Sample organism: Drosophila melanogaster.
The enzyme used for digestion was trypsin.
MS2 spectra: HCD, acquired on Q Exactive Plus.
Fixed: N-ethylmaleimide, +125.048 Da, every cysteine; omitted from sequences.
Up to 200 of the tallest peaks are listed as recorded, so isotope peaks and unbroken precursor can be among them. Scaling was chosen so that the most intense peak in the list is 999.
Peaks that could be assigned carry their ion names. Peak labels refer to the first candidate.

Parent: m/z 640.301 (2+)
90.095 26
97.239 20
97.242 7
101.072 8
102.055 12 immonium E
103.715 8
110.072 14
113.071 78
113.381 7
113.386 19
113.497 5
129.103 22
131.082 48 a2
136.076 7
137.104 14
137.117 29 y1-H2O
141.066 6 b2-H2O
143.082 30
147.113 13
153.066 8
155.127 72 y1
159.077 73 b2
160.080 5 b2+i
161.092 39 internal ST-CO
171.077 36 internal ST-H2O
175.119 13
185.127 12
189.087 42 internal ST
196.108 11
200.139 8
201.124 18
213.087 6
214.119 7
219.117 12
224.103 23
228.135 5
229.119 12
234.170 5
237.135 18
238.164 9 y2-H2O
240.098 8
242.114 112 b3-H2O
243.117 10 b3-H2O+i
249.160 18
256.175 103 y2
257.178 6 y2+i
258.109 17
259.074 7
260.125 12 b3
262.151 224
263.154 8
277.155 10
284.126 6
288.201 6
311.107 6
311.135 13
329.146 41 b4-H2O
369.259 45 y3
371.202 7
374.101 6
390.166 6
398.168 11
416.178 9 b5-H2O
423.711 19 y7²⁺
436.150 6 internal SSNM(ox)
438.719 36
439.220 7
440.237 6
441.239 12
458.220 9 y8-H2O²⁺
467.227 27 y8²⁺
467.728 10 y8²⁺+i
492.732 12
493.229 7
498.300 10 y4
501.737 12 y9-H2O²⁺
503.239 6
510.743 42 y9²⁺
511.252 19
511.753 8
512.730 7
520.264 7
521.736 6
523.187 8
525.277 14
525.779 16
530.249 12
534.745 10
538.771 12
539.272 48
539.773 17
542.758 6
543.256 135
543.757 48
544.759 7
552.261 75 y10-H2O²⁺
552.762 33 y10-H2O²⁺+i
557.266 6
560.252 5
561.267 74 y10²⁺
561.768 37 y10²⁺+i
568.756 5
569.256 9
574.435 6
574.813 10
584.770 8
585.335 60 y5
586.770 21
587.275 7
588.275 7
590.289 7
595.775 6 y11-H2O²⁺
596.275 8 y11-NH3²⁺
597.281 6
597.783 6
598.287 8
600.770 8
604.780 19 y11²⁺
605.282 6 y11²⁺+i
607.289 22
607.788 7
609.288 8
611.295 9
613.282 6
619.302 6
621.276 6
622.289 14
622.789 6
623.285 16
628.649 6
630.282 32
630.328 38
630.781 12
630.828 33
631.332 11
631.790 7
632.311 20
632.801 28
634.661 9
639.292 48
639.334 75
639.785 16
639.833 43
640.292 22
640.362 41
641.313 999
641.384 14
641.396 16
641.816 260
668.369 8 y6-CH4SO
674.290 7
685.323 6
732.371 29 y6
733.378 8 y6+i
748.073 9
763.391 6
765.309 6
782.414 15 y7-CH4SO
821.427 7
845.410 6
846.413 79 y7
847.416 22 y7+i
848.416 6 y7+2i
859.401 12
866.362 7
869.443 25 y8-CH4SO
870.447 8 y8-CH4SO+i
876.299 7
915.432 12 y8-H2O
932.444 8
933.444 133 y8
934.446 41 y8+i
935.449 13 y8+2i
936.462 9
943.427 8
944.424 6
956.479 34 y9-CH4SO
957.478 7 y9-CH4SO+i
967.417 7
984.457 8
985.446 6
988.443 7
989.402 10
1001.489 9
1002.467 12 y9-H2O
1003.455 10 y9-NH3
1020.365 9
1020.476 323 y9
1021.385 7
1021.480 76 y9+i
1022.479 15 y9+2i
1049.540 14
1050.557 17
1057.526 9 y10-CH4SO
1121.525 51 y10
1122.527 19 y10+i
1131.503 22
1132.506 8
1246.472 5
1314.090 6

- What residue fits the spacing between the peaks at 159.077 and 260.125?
  Subtraction gives 101.048, which matches the residue mass of threonine (T) (101.048).

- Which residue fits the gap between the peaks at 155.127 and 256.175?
  Peak-to-peak difference 101.048; matches threonine (T), residue mass 101.048.

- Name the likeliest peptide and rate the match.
  ASTSSNM(ox)SEITK(+8) (confident)

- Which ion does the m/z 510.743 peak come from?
  The peak at m/z 510.743 is assigned to y9²⁺, which represents the last 9 residues (SSNMSEITK), charge 2+.

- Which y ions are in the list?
  y1, y2, y3, y4, y5, y6, y7, y8, y9, y10 and y11.